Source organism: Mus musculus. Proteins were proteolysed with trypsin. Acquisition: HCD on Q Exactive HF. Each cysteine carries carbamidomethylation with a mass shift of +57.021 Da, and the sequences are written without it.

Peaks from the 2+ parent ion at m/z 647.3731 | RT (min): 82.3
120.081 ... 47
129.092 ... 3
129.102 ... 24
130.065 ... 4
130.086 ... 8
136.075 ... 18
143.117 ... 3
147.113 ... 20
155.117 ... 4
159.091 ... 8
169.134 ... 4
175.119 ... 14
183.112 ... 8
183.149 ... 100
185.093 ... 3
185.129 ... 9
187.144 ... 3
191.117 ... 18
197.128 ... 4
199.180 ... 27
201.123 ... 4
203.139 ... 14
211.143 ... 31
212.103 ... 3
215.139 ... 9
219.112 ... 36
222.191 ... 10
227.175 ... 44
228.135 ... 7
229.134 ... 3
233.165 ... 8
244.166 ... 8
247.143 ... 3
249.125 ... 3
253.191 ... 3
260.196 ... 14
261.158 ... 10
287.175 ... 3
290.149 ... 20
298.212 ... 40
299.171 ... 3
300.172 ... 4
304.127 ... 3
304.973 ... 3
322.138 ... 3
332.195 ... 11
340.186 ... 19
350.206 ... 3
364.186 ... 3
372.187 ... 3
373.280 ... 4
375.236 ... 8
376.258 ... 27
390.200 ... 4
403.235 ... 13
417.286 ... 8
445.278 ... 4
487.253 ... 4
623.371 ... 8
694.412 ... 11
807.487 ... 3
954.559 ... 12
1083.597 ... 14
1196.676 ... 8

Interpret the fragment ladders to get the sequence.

Precursor: m/z 647.3731; charge: 2+; neutral mass: 1292.732 Da.

Take water plus a proton (19.018) as the start and read the y series from the C-terminus:
y1 147.113: +128.095 = K
y2 260.196: +113.083 = L/I
y3 373.280: +113.084 = L/I
y5 623.371: +250.091 = a gap (could be S + Y, in either order)
y6 694.412: +71.041 = A
y7 807.487: +113.075 = L/I
y8 954.559: +147.072 = F
y9 1083.597: +129.038 = E
y10 1196.676: +113.079 = L/I
Interval from the last y ion to the full peptide (MH+): 97.06 = P

Take a proton (1.007) as the start and read the b series from the N-terminus:
b2 211.143: +210.136 = a gap (could be L/I + P, in either order)
b3 340.186: +129.043 = E
b4 487.253: +147.067 = F

Putting the steps together: PLEFLA{250.091}LLK. This is not a full sequence. L is written for L/I.

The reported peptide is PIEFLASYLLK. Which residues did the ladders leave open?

250.091: SY, 250.095 by calculation
Peptide mass: 1292.738 Da (calculated).

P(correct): 99%
Peak labels: 147.113 [y1], 260.196 [y2], 373.280 [y3], 623.371 [y5], 694.412 [y6], 807.487 [y7], 954.559 [y8], 1083.597 [y9], 1196.676 [y10], 211.143 [b2], 340.186 [b3], 487.253 [b4], 129.102 [y1-H2O], 130.086 [y1-NH3], 183.149 [a2], 185.129 [LA internal], 199.180 [LL-CO internal], 227.175 [LL internal], 233.165 [FL-CO internal], 261.158 [FL internal], 304.127 [ASY-H2O internal], 322.138 [ASY internal], 332.195 [FLA internal], 364.186 [SYL internal], 390.200 [IEF internal], 120.081 [immonium F], 136.075 [immonium Y]